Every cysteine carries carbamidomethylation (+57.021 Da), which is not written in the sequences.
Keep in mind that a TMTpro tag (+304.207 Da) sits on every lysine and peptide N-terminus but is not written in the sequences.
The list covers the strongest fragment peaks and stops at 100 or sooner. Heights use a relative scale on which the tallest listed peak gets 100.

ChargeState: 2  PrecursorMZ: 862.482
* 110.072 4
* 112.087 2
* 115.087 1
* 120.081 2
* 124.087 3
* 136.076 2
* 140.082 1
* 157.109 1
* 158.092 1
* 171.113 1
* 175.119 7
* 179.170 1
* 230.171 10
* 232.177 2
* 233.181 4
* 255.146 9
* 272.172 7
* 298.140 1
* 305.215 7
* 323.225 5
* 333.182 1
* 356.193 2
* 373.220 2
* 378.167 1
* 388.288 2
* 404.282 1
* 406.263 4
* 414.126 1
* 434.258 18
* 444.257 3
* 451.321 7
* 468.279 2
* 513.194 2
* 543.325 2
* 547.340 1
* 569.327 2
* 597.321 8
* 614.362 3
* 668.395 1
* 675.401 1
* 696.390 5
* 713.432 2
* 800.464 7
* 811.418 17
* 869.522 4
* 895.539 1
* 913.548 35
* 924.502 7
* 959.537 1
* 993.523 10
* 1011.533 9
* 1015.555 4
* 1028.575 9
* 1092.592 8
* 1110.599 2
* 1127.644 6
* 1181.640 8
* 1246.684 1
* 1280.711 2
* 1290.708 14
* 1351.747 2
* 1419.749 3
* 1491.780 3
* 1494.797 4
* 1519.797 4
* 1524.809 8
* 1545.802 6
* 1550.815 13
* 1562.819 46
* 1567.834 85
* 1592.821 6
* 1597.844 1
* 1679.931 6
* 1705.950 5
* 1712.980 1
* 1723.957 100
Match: EYVDISVAVATPR
Confidence in the match: 99%
Intensity explained: 56% | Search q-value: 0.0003 | Protein: Dihydrolipoyllysine-residue succinyltransferase component of 2-oxoglutarate dehydrogenase complex, mitochondrial (DLST, A0A9F2KV04) | Residues: 325-337 | Residues the ladder does not order: none
Fragment ions: 112.09 [R-NH3 immonium] | 136.08 [Y immonium] | 157.11 [y(1)-H2O] | 158.09 [y(1)-NH3] | 175.12 [y(1)] | 255.15 [y(2)-NH3] | 272.17 [y(2)] | 305.22 [tag ion] | 356.19 [y(3)-NH3] | 373.22 [y(3)] | 378.17 [internal YVD] | 406.26 [a(1)] | 434.26 [b(1)] | 444.26 [y(4)] | 543.33 [y(5)] | 569.33 [a(2)] | 597.32 [b(2)] | 614.36 [y(6)] | 668.40 [a(3)] | 696.39 [b(3)] | 713.43 [y(7)] | 800.46 [y(8)] | 811.42 [b(4)] | 895.54 [y(9)-H2O] | 913.55 [y(9)] | 924.50 [b(5)] | 993.52 [b(6)-H2O] | 1011.53 [b(6)] | 1028.58 [y(10)] | 1092.59 [b(7)-H2O] | 1110.60 [b(7)] | 1127.64 [y(11)] | 1181.64 [b(8)] | 1280.71 [b(9)] | 1290.71 [y(12)] | 1351.75 [b(10)] | 1723.96 [parent]

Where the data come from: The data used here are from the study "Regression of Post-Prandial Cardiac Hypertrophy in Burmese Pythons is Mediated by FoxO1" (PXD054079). Taxon: Python bivittatus. Recorded for this sample: material: heart ventricle tissue; mixed: pooled feeding timepoints (TMT multiplex). Protein digestion was performed with trypsin. What were the spectra measured on? Q Exactive HF-X. Fragment peaks have been charge-reduced to 1+ wherever their charge could be determined.